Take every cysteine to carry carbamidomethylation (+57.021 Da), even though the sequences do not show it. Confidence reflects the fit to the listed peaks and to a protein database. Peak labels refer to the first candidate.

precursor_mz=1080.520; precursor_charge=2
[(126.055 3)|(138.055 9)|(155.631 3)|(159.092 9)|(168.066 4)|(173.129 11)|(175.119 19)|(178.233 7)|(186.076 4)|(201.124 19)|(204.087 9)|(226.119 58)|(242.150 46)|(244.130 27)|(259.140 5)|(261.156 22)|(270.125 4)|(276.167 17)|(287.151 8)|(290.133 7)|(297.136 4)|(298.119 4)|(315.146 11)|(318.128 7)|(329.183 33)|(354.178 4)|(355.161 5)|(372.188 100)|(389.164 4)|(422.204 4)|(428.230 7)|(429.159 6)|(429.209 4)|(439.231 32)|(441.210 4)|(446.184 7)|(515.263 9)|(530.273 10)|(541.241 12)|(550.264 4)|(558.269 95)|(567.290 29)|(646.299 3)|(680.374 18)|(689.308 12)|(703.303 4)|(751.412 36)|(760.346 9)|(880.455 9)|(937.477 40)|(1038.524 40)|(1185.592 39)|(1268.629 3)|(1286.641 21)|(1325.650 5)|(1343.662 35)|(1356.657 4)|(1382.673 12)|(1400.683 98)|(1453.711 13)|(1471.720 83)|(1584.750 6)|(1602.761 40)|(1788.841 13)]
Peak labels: 175.119 is y1 +R, 276.167 is y2 +T, 439.231 is y3 +Y, 567.290 is y4 +Q, 680.374 is y5 +L, 751.412 is y6 +A, 880.455 is y7 +E, 937.477 is y8 +G, 1038.524 is y9 +T, 1185.592 is y10 +F, 1286.641 is y11 +T, 1343.662 is y12 +G, 1400.683 is y13 +G, 1471.720 is y14 +A, 1602.761 is y15 +M, 1788.841 is y16 +W, 244.130 is b2 +[+43.0058]-SL, 372.188 is b3 +Q, 558.269 is b4 +W, 689.308 is b5 +M, 760.346 is b6 +A, 259.140 is y2-NH3, 422.204 is y3-NH3, 550.264 is y4-NH3, 1268.629 is y11-H2O, 1325.650 is y12-H2O, 1382.673 is y13-H2O, 1453.711 is y14-H2O, 1584.750 is y15-H2O, 226.119 is b2-H2O, 354.178 is b3-H2O, 355.161 is b3-NH3, 541.241 is b4-NH3, 530.273 is a4, 242.150 is internal LQ, 287.151 is internal QW-CO, 290.133 is internal WM-CO, 315.146 is internal QW, 318.128 is internal WM, 389.164 is internal WMA, 428.230 is internal LQW, 446.184 is internal QWM, 159.092 is imm(W)
Sequence: [+43.0058]-SLQWMAGGTFTGEALQYTR
Match confidence: 0.90
Other contenders: -
Modifications: carbamylation on the N-terminus; Backbone bonds with an ion: 17 of 18; From protein: Collagen alpha-1(VI) chain (COL6A1, P12109); Observed mass: 2159.025 Da

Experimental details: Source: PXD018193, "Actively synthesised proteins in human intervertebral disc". Source species: Homo sapiens. Recorded for this sample: material: annulus fibrosus; clinical group: adolescent idiopathic scoliosis (young, non-degenerated); treatment: ex vivo explant culture with heavy arginine and lysine in hypoxia (1% oxygen); time: 7 days; medium: arginine- and lysine-free alpha-MEM with 10% dialysed FBS, Arg6 and Lys4. Protease for the digest: trypsin. The spectra come from Orbitrap Fusion Lumos, and fragmentation was by HCD.